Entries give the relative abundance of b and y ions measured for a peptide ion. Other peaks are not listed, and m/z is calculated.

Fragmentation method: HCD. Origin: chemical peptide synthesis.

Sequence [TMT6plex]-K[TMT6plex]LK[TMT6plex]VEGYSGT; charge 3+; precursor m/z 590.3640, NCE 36
	[120.066,999] [y1+]
	[671.955,872] [b6++]
	[643.444,600] [b5++]
	[753.487,582] [b7++]
	[529.389,509] [b3++]
	[177.087,454] [y2+]
	[578.923,382] [b4++]
	[797.003,363] [b8++]
	[294.218,327] [b1++]
	[825.513,236] [b9++]
	[587.428,200] [b1+]
	[350.760,145] [b2++]
	[264.119,91] [y3+]
	[700.512,73] [b2+]
	[1069.573,73] [y8+]
	[427.182,55] [y4+]
	[591.832,55] [y9++]

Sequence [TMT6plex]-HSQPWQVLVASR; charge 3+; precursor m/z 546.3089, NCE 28
	[582.320,999] [b3+]
	[497.259,819] [b6++]
	[545.341,669] [y5+]
	[644.409,629] [y6+]
	[772.468,500] [y7+]
	[432.257,420] [y4+]
	[546.793,400] [b7++]
	[291.664,350] [b3++]
	[528.303,340] [y9++]
	[433.230,250] [b5++]
	[340.190,220] [b4++]
	[333.188,190] [y3+]
	[454.261,100] [b2+]
	[479.777,100] [y8++]
	[865.452,100] [b5+]
	[367.229,80] [b1+]
	[1055.600,80] [y9+]
	[958.547,70] [y8+]
	[603.335,60] [b8++]
	[175.119,40] [y1+]
	[262.151,40] [y2+]
	[993.510,40] [b6+]
	[273.174,20] [y5++]
	[386.737,10] [y7++]
	[1092.579,10] [b7+]

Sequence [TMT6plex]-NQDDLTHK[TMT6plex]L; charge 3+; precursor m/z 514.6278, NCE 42
	[702.326,999] [b4+]
	[489.360,629] [y2+]
	[587.299,240] [b3+]
	[626.419,230] [y3+]
	[313.713,180] [y3++]
	[815.410,170] [b5+]
	[344.213,140] [b1+]
	[472.272,120] [b2+]
	[727.466,90] [y4+]
	[916.457,90] [b6+]
	[132.102,40] [y1+]
	[364.237,30] [y4++]
	[478.292,20] [y6++]
	[420.779,10] [y5++]

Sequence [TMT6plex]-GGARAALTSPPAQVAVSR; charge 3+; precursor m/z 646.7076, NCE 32
	[462.767,999] [y9++]
	[507.798,529] [b9++]
	[704.399,410] [b13++]
	[924.526,280] [y9+]
	[827.473,270] [y8+]
	[175.119,260] [y1+]
	[789.452,250] [b15++]
	[640.370,240] [b12++]
	[464.282,220] [b8++]
	[286.179,160] [b4++]
	[753.933,160] [b14++]
	[413.758,130] [b7++]
	[556.325,120] [b10++]
	[414.240,110] [y8++]
	[1011.558,90] [y10+]
	[1014.589,90] [b9+]
	[838.986,80] [b16++]
	[882.502,80] [b17++]
	[432.257,70] [y4+]
	[659.383,70] [y6+]
	[730.421,70] [y7+]
	[357.216,60] [b6++]
	[531.325,60] [y5+]
	[506.283,50] [y10++]
	[604.851,50] [b11++]
	[1112.606,50] [y11+]
	[262.151,40] [y2+]
	[321.698,40] [b5++]
	[287.192,20] [b1+]
	[361.219,20] [y3+]
	[927.557,20] [b8+]
	[826.510,10] [b7+]
	[1225.690,10] [y12+]

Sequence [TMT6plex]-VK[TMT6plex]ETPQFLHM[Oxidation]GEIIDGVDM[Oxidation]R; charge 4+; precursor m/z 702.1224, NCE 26
	[624.674,999] [b12+++]
	[662.369,956] [b13+++]
	[701.429,869] [b8++]
	[322.154,782] [y2+]
	[562.653,608] [b10+++]
	[828.779,565] [b18+++]
	[738.406,521] [b15+++]
	[513.641,478] [b9+++]
	[593.271,434] [y5+]
	[700.064,391] [b14+++]
	[708.298,391] [y6+]
	[644.887,348] [b7++]
	[821.382,348] [y7+]
	[581.660,217] [b11+++]
	[769.958,217] [b9++]
	[571.353,174] [b6++]
	[757.413,174] [b16+++]
	[1120.530,174] [y10+]
	[458.797,130] [b4++]
	[634.286,130] [y11++]
	[934.466,130] [y8+]
	[408.273,87] [b3++]
	[437.181,43] [y3+]
	[1063.509,43] [y9+]

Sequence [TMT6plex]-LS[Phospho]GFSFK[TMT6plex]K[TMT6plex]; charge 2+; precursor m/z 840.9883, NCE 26
	[510.253,999] [b2+]
	[1171.724,729] [y6+]
	[376.276,649] [y1+]
	[586.366,579] [y6++]
	[343.254,559] [b1+]
	[669.865,310] [y7++]
	[714.343,300] [b4+]
	[653.354,280] [b7++]
	[733.534,250] [y2+]
	[967.634,240] [y4+]
	[880.602,210] [y3+]
	[1305.701,130] [b7+]

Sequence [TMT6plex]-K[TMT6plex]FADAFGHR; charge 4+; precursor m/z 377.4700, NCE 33
	[460.784,999] [b4++]
	[369.199,310] [y3+]
	[496.302,150] [b5++]
	[175.119,120] [y1+]
	[403.270,110] [b3++]
	[367.752,100] [b2++]
	[516.268,70] [y4+]
	[312.178,50] [y2+]
	[156.593,40] [y2++]
	[294.218,40] [b1++]
	[185.103,30] [y3++]
	[258.638,30] [y4++]
	[587.305,10] [y5+]

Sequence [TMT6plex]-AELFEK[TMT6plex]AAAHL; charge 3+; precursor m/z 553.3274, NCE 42
	[659.892,999] [b8++]
	[624.374,869] [b7++]
	[588.855,609] [b6++]
	[269.161,400] [y2+]
	[695.411,350] [b9++]
	[543.334,310] [b3+]
	[430.250,260] [b2+]
	[690.402,150] [b4+]
	[819.445,100] [b5+]
	[301.207,90] [b1+]
	[340.198,50] [y3+]
	[411.235,20] [y4+]
	[132.102,10] [y1+]
	[839.530,10] [y6+]

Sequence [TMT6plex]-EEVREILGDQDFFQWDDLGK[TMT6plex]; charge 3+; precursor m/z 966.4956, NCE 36
	[757.388,999] [b11++]
	[635.846,839] [b9++]
	[776.435,579] [y5+]
	[433.297,500] [y2+]
	[962.514,490] [y6+]
	[968.486,480] [b14++]
	[546.381,470] [y3+]
	[830.923,420] [b12++]
	[376.276,410] [y1+]
	[661.408,350] [y4+]
	[904.457,300] [b13++]
	[1270.684,220] [b9+]
	[1176.553,190] [b17++]
	[1090.573,110] [y7+]
	[1119.039,110] [b16++]
	[1237.641,110] [y8+]
	[1384.710,110] [y9+]
	[1513.770,110] [b11+]
	[488.255,100] [b2+]
	[699.875,100] [b10++]
	[493.279,70] [b6++]
	[359.213,40] [b1+]

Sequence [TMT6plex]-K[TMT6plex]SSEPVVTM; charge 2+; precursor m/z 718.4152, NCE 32
	[543.832,999] [b6++]
	[593.366,789] [b7++]
	[494.297,380] [b5++]
	[643.890,280] [b8++]
	[445.771,260] [b4++]
	[890.535,190] [b4+]
	[1086.656,160] [b6+]
	[251.106,130] [y2+]
	[1185.724,110] [b7+]
	[150.058,40] [y1+]
	[546.296,30] [y5+]
	[587.428,30] [b1+]
	[761.492,30] [b3+]
	[674.460,20] [b2+]
	[987.588,20] [b5+]
	[350.174,10] [y3+]

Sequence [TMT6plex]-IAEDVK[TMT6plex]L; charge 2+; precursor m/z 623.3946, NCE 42
	[658.361,999] [b4+]
	[343.254,759] [b1+]
	[588.428,569] [y3+]
	[489.360,450] [y2+]
	[414.291,370] [b2+]
	[903.535,250] [y6+]
	[543.334,240] [b3+]
	[757.429,190] [b5+]
	[703.455,150] [y4+]
	[832.498,80] [y5+]
	[557.847,70] [b6++]

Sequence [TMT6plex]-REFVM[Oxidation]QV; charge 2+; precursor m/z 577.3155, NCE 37
	[381.229,999] [b4++]
	[454.747,863] [b5++]
	[761.451,795] [b4+]
	[246.145,522] [y2+]
	[662.382,431] [b3+]
	[515.314,386] [b2+]
	[518.776,386] [b6++]
	[386.271,363] [b1+]
	[118.086,295] [y1+]
	[393.180,182] [y3+]
	[908.486,182] [b5+]

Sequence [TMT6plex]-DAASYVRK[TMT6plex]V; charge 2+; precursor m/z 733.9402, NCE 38
	[561.845,999] [y8++]
	[345.197,330] [b1+]
	[1122.683,200] [y8+]
	[416.234,170] [b2+]
	[675.401,140] [b8++]
	[475.344,120] [y2+]
	[487.271,120] [b3+]
	[737.367,90] [b5+]
	[574.303,80] [b4+]
	[496.772,70] [b7++]
	[1051.646,70] [y7+]
	[980.609,60] [y6+]
	[631.445,50] [y3+]
	[836.435,50] [b6+]
	[992.536,40] [b7+]
	[730.514,30] [y4+]
	[893.577,30] [y5+]
	[447.292,20] [y5++]
	[490.808,20] [y6++]
	[526.327,20] [y7++]

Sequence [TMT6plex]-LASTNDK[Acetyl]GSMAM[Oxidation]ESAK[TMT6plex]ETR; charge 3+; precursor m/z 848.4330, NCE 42
	[343.254,999] [b1+]
	[276.167,989] [y2+]
	[831.441,979] [b6+]
	[414.291,759] [b2+]
	[175.119,569] [y1+]
	[501.323,400] [b3+]
	[460.772,250] [y6++]
	[602.371,250] [b4+]
	[920.536,230] [y6+]
	[716.414,210] [b5+]
	[1001.547,180] [b7+]
	[1058.568,150] [b8+]
	[1145.600,140] [b9+]
	[417.256,130] [y5++]
	[529.788,130] [b8++]
	[1049.579,130] [y7+]
	[405.209,110] [y3+]
	[525.293,100] [y7++]
	[833.504,70] [y5+]
	[573.304,60] [b9++]
	[762.467,60] [y4+]
	[1276.641,60] [b10+]
	[381.737,40] [y4++]